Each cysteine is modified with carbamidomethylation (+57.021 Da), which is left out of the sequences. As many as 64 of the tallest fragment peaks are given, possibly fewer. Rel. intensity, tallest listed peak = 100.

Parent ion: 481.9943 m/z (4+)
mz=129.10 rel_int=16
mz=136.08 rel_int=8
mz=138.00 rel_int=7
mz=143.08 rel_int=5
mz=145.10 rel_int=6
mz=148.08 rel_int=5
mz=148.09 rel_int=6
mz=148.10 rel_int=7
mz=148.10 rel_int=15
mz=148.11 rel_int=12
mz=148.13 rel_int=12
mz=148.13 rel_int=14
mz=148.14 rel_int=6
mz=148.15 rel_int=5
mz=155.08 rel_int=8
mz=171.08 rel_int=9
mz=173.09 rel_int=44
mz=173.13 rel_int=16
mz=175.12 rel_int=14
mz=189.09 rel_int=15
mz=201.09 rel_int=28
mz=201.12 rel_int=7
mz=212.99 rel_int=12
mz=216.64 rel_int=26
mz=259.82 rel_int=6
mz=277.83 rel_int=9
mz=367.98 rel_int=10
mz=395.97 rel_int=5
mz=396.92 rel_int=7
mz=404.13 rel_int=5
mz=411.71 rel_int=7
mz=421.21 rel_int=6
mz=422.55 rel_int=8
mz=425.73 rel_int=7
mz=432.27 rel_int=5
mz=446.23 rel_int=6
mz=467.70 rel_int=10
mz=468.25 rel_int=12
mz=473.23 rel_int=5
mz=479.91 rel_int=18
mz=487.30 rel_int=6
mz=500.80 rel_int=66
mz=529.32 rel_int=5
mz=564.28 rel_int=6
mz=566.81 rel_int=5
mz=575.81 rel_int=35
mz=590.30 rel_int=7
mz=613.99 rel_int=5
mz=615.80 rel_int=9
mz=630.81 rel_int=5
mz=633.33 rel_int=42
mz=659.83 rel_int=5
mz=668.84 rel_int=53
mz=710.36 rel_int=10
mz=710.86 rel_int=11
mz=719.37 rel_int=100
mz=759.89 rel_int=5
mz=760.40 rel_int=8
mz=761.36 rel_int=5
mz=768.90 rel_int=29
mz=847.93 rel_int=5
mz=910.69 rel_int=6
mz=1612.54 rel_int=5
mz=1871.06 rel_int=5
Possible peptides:
1. AESTVTADSKLTSSDTRR (confident)
Modified residues: none
Formula: C76H133N25O33
Calculated monoisotopic mass: 1923.9498 Da
Cleavages seen: 10 of 17
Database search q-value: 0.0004
Protein: Alpha-ketoglutarate permease (kgtP, P0AEX3)
Location: 2-19
Neutral mass: 1923.948 Da
Stretches of unproven order: A1-E2, S3-T4, S9-K10, T12-D15, T16-R17
Fragment ions: internal ST-H2O at 171.08, a2+ at 173.09, internal TV-CO at 173.13, y1+ at 175.12, internal ST at 189.09, b2+ at 201.09, internal TV at 201.12, y3++ at 216.64, y7++ at 411.71, y11+++ at 422.55, y3+ at 432.27, y12+++ at 446.23, y8++ at 468.25, y13+++ at 479.91, y10-H2O++ at 566.81, y10++ at 575.81, y11++ at 633.33, y12-H2O++ at 659.83, y12++ at 668.84, y13-H2O++ at 710.36, y13-H2O++ isotope at 710.86, y13++ at 719.37, y14-H2O++ at 759.89, y14-NH3++ at 760.40, y14++ at 768.90

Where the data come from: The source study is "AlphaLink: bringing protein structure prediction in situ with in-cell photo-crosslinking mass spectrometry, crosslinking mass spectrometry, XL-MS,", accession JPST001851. Origin (species): Escherichia coli. The sample: run type: fraction series; strain: K12; material: cells; treatment: photo-leucine labelling and in-cell UV crosslinking; dose: 0.75 mM photo-leucine; time: 22 h growth; medium: M9 minimal medium with 0.2% glucose; extract: membrane fraction, crosslinked peptides enriched by SCX and SEC; fraction: SCX20_SEC10. Digestion was done with trypsin. Acquisition instrument: Orbitrap Fusion Lumos.